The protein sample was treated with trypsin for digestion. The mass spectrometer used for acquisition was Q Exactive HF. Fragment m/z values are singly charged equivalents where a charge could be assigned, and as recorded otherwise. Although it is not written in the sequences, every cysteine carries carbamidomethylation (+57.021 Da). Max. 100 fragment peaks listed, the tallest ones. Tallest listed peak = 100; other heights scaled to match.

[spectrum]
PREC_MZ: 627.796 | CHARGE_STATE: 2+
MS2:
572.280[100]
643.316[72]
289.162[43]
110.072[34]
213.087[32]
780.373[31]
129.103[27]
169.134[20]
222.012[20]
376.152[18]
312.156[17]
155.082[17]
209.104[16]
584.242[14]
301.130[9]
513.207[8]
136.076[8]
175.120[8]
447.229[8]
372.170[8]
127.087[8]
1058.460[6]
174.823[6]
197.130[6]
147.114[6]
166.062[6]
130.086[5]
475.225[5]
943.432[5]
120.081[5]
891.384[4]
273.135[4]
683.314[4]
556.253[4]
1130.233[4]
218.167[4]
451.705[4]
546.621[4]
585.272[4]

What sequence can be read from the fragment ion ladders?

The precursor appears at m/z 627.796 with charge 2+; its neutral mass is 1253.577 Da.

The y ions, taken from the C-terminus, build up from water plus a proton (19.018):
y1 175.120: +156.102 = R
y2 289.162: +114.042 = N
y 572.280: +283.118 = a gap (could be P + W, in either order)
y 643.316: +71.036 = A
y 943.432: +300.116 = a gap (could be H + Y, or N + W, in either order)
y 1058.460: +115.028 = D
Spacing between the final y ion and MH+: 196.12 = a gap (could be P + V, in either order)

b ions, from the N-terminus, starting at a proton (1.007):
b2 197.130: +196.123 = a gap (could be P + V, in either order)
b3 312.156: +115.026 = D
b4 475.225: +163.069 = Y
b6 683.314: +208.089 = a gap (could be A + H, in either order)
b7 780.373: +97.059 = P

Between the cleavages of b 475.225 and y 643.316, by the precursor mass: 137.05 = H
Between the cleavages of b 780.373 and y 289.162, by the precursor mass: 186.06 = a gap (could be A + D, or E + G, in either order)

Putting the steps together: <gap 196.123>DYHAP<gap 186.06>NR. This is not a full sequence.

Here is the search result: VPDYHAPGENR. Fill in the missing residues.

196.123 Da is VP, whose residues add up to 196.121.
186.06 Da is GE, whose residues add up to 186.064.
The whole peptide comes to 1253.579 Da, against 1253.577 measured.

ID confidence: near certain, 99%
Annotation:
* 572.280 = y5
* 643.316 = y6
* 289.162 = y2
* 110.072 = imm H
* 213.087 = int PD
* 780.373 = b7
* 169.134 = a2
* 376.152 = int PDY
* 312.156 = b3
* 155.082 = int PG
* 209.104 = int HA
* 301.130 = int YH
* 513.207 = int PDYH
* 136.076 = imm Y
* 175.120 = y1
* 372.170 = int YHA
* 127.087 = int PG-28
* 1058.460 = y9
* 197.130 = b2
* 475.225 = b4
* 943.432 = y8
* 273.135 = int YH-28
* 683.314 = b6